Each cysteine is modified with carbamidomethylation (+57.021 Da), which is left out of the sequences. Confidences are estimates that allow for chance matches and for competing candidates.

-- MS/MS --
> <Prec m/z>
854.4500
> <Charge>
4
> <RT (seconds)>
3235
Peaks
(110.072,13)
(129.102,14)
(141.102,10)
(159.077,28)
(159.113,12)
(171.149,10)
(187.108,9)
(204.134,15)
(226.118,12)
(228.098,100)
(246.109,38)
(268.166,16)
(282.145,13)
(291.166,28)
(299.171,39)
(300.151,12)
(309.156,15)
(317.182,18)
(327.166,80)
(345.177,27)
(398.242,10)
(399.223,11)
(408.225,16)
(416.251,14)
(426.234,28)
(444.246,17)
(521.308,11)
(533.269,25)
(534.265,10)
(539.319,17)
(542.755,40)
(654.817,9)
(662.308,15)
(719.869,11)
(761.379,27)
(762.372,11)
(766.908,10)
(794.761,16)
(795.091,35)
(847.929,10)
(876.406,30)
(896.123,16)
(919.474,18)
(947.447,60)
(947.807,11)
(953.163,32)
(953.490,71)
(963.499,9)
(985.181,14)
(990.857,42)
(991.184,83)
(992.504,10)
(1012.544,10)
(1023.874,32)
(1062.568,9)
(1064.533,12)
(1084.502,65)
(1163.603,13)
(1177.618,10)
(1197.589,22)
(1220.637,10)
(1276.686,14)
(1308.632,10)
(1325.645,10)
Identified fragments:
110.072 → H immonium
129.102 → y1-H2O
159.077 → b2
187.108 → y2-NH3
204.134 → y2
228.098 → b3-H2O
246.109 → b3
291.166 → y3
317.182 → a4
327.166 → b4-H2O
345.177 → b4
416.251 → a5
426.234 → b5-H2O
444.246 → b5
533.269 → y5
539.319 → b6-H2O
542.755 → y10++
654.817 → y12-NH3++
662.308 → y6
719.869 → y13++
761.379 → y7
794.761 → y22+++
795.091 → y22+++ M+1
847.929 → y16++
876.406 → y8
919.474 → y26+++
947.447 → y9
953.163 → y27+++
953.490 → y27+++ M+1
990.857 → y28+++
991.184 → y28+++ M+1
1023.874 → y29+++
1084.502 → y10
1197.589 → y11
1325.645 → y12
Peptide: TGSVVLTASTDLRGYVVGQALQLHADVENQSGK with an M+1 precursor
Estimated confidence: 0.90
Monoisotopic mass: 3412.7587 Da
Intensity explained: 75%
Backbone bonds with an ion: 19 of 32
From protein: Arrestin domain-containing protein 1 (ARRDC1, Q8N5I2)
Location: 163-195
Protein's organism: Homo sapiens
Measured neutral mass: 3413.771 Da (M+1 peak)

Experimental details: The sample derives from Homo sapiens. The protease here was trypsin. The fragments were produced by HCD.